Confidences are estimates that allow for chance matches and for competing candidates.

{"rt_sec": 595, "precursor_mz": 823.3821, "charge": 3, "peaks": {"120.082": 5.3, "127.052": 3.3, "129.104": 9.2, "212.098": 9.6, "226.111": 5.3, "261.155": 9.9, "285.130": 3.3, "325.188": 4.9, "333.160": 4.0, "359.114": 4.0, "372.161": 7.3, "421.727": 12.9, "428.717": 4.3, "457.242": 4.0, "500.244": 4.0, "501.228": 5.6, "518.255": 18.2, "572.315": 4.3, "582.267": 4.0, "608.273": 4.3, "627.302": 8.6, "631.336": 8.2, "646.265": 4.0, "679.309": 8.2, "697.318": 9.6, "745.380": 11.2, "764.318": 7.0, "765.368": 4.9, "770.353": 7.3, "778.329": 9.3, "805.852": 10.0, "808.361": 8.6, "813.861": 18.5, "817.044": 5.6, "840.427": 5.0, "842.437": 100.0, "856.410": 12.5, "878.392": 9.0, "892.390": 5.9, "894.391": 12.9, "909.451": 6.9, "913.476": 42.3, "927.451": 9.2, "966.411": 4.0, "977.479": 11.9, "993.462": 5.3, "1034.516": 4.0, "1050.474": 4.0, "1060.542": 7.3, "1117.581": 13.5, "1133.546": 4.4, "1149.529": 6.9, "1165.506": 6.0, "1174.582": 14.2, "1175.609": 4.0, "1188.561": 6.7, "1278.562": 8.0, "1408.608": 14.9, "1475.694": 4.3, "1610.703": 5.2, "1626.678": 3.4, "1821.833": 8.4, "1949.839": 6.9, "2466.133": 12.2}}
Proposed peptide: KYGQDSTNVGDEGGFAPNIQENK
Confidence: firm
Close rivals: none close
Modified residues: none
Error: -0.3 ppm
Bond coverage: 14 of 22
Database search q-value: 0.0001
Neutral mass: 2467.124 Da
Order taken from the database: K1-S6, T7-N8, Q20-E21, N22-K23
Fragment matches: 261.155 [y2]; 518.255 [y4]; 631.336 [y5]; 745.380 [y6]; 842.437 [y7]; 421.727 [y7++]; 913.476 [y8]; 457.242 [y8++]; 1060.542 [y9]; 1117.581 [y10]; 1174.582 [y11]; 1475.694 [y14]; 679.309 [b6]; 894.391 [b8]; 993.462 [b9]; 1050.474 [b10]; 1165.506 [b11]; 1408.608 [b14]; 778.329 [b15++]; 1626.678 [b16]; 813.861 [b16++]; 500.244 [y4-H2O]; 501.228 [y4-NH3]; 325.188 [internal PNI]; 120.082 [imm F]

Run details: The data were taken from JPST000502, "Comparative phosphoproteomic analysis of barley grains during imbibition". The enzyme used for digestion was trypsin. Spectrometer: TripleTOF 5600.